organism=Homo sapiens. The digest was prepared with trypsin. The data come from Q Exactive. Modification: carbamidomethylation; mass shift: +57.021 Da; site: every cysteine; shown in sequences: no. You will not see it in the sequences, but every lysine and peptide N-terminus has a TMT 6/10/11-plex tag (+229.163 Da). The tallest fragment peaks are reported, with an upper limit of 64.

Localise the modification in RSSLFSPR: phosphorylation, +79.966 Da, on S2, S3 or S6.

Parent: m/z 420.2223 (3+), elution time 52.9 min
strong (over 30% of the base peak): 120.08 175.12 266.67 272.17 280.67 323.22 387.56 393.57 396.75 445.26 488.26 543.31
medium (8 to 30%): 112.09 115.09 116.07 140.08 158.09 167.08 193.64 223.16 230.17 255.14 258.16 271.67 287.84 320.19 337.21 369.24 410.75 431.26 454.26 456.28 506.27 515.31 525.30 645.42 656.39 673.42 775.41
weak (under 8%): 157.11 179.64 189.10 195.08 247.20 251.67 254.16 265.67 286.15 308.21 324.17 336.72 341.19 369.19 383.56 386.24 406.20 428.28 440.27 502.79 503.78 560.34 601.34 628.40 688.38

S6 is the site: RSSLFS[Phospho]PR. ion(s): b3++ at 280.67, b4++ at 337.21 and b4 at 673.42 | fits: S6 | does not fit: S3. A fit to b3++ at 280.67, b4++ at 337.21 and b4 at 673.42 is obtained with S6 and not with S2.

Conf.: secure
Assigned peaks: {"y1": 175.12, "y2": 272.17, "b1++": 193.64, "b3": 560.34, "b3++": 280.67, "b4": 673.42, "b4++": 337.21, "b5++": 410.75, "y1-H2O": 157.11, "y1-NH3": 158.09, "y2-H2O": 254.16, "y2-NH3": 255.14, "y3-H3PO4": 341.19, "y4-H3PO4": 488.26, "y5-H3PO4": 601.34, "y6-H3PO4": 688.38, "y7-H3PO4": 775.41, "b2-NH3": 456.28, "b3-NH3": 543.31, "b3-H2O++": 271.67, "b4-NH3": 656.39, "b6-H3PO4++": 445.26, "a4": 645.42, "parent-H3PO4+++": 387.56, "imm. R-NH3": 112.09, "imm. F": 120.08, "cleaved tag": 230.17}